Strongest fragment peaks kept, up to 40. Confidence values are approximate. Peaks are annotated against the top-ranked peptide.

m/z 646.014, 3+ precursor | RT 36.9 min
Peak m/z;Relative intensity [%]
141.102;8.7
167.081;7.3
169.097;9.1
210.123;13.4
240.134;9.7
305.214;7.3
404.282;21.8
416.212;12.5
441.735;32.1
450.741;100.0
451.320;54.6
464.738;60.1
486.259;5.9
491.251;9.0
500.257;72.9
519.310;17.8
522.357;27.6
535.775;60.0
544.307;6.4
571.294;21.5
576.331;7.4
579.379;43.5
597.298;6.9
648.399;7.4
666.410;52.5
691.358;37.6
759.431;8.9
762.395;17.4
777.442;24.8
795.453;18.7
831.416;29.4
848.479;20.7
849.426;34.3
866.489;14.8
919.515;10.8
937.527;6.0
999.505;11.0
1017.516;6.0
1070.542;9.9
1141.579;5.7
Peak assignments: [(451.320, "y1+"), (522.357, "y2+"), (579.379, "y3+"), (666.410, "y4+"), (795.453, "y5+"), (866.489, "y6+"), (937.527, "y7+"), (404.282, "b1+"), (831.416, "b6+"), (999.505, "b8+"), (1070.542, "b9+"), (1141.579, "b10+"), (648.399, "y4-H2O+"), (777.442, "y5-H2O+"), (848.479, "y6-H2O+"), (919.515, "y7-H2O+"), (544.307, "y9-H2O++"), (240.134, "PAA internal"), (305.214, "tag ion")]
Likeliest peptide: [+304.2071]-VN[-17.0265]GDASPAAAESGAK[+304.2071], probability 0.70; something unlisted, probability 0.30
Observed mass: 1935.020 Da

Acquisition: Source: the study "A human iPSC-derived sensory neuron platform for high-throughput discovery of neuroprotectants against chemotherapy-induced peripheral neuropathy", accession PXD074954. The specimen is from Homo sapiens. The sample: run type: fraction series; extract: Fe-NTA phosphopeptide enrichment; fraction: 9. Peptides were generated by digestion with trypsin. Acquisition: HCD on Orbitrap Ascend.